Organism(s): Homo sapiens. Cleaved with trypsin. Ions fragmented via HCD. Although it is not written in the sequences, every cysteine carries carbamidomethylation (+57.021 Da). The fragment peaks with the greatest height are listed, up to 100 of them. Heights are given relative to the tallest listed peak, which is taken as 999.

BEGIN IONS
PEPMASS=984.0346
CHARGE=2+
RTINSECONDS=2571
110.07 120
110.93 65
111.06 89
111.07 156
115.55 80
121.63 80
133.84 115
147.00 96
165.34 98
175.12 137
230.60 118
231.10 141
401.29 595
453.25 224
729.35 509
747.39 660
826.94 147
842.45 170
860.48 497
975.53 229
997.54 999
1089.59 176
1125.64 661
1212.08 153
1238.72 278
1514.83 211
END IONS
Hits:
- ITTHFELKHLSSGDLLR: 99%
Calculated mass: 1966.0636 Da
Mass error: -4.6 ppm
Share of listed intensity explained: 80%
Protein: GTP:AMP phosphotransferase AK3, mitochondrial (AK3, Q9UIJ7)
Residues: 27-43
Measured neutral mass: 1966.055 Da
Order taken from the database: I1-H4, F5-E6, S11-D14
Interpreted peaks: imm. H = 110.07 | y1 = 175.12 | y3 = 401.29 | b4 = 453.25 | b6 = 729.35 | y7 = 747.39 | b7 = 842.45 | y8 = 860.48 | prec-17(2+) = 975.53 | y9 = 997.54 | b9-18 = 1089.59 | y10 = 1125.64 | y11 = 1238.72 | y13 = 1514.83